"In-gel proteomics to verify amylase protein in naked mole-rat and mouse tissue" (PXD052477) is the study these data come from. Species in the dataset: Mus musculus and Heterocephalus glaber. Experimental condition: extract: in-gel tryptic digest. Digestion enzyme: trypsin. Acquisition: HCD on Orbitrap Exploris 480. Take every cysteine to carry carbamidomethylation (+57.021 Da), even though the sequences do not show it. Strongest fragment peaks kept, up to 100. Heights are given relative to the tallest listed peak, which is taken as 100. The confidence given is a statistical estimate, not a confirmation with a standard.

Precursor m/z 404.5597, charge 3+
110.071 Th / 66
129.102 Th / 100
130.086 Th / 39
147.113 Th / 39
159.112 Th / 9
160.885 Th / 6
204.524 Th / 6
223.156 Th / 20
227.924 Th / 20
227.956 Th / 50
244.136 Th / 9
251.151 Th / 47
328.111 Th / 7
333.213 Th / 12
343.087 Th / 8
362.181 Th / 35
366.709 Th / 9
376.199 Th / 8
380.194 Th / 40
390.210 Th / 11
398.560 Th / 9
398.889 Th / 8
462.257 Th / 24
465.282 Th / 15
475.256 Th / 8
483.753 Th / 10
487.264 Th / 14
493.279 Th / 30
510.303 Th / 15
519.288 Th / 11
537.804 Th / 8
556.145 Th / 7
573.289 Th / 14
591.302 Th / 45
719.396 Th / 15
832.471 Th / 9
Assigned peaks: 110.071 is immonium H | 129.102 is y1-H2O | 130.086 is y1-NH3 | 147.113 is y1 | 223.156 is a2 | 251.151 is b2 | 333.213 is y3 | 362.181 is b3-H2O | 366.709 is b6-H2O^2 | 380.194 is b3 | 398.560 is p-H2O^3 | 398.889 is p-NH3^3 | 462.257 is y4 | 465.282 is a4 | 483.753 is b8^2 | 493.279 is b4 | 537.804 is y9^2 | 573.289 is y5-H2O | 591.302 is y5 | 719.396 is y6 | 832.471 is y7
What it could be:
1. HLQ(deam)LKEESVK - 99%
Calculated monoisotopic mass: 1210.6558 Da | Error: +1.3 ppm | Backbone bonds with an ion: 9 of 9 | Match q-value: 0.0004 | Residues whose order the peaks leave open: none